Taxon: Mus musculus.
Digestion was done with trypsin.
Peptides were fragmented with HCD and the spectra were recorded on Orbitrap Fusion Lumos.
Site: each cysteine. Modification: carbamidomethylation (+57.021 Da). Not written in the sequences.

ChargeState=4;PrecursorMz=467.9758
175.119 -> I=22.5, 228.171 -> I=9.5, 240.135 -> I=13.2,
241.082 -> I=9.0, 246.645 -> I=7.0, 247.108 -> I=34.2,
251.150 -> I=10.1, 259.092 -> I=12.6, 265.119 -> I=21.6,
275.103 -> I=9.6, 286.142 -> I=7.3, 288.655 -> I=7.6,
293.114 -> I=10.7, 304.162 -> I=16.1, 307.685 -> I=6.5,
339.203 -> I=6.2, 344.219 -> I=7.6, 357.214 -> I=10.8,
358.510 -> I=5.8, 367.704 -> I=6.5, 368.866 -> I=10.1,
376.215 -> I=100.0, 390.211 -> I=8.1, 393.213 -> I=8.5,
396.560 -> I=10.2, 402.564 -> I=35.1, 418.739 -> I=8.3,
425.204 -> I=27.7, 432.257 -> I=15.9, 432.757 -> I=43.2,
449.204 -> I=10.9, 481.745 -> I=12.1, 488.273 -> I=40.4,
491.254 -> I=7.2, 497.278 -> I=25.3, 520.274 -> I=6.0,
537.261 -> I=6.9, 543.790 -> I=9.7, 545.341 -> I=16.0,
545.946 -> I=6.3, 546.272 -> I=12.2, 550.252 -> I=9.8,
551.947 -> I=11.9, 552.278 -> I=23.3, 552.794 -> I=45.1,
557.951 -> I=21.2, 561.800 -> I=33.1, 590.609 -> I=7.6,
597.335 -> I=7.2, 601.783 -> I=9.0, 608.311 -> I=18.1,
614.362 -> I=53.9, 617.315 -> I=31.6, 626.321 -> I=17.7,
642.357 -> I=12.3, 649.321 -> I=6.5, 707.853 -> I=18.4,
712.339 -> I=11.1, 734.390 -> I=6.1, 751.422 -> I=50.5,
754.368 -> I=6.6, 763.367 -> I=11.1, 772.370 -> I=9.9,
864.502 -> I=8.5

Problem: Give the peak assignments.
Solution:
y1 175.119
b2 228.171
int EE-H2O 241.082
int IH 251.150
int EE 259.092
int EY-CO 265.119
int EY-H2O 275.103
int EY 293.114
y2 304.162
y5-H3PO4++ 307.685
b3-H2O 339.203
b3 357.214
y6-H3PO4++ 376.215
y6++ 425.204
y3 432.257
y7-H3PO4++ 432.757
y7++ 481.745
y8-H3PO4++ 497.278
b4 520.274
y8-H2O++ 537.261
y4 545.341
int KEYE 550.252
y9-H3PO4++ 561.800
y13+++ 590.609
y9-H2O++ 601.783
y5-H3PO4 614.362
y10-H3PO4++ 626.321
b5 649.321
y11-H3PO4++ 707.853
y5 712.339
y6-H3PO4 751.422
y12-H3PO4++ 772.370
y7-H3PO4 864.502

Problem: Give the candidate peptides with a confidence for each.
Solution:
1. VKEYEEEIHS[Phospho]LKER - 99%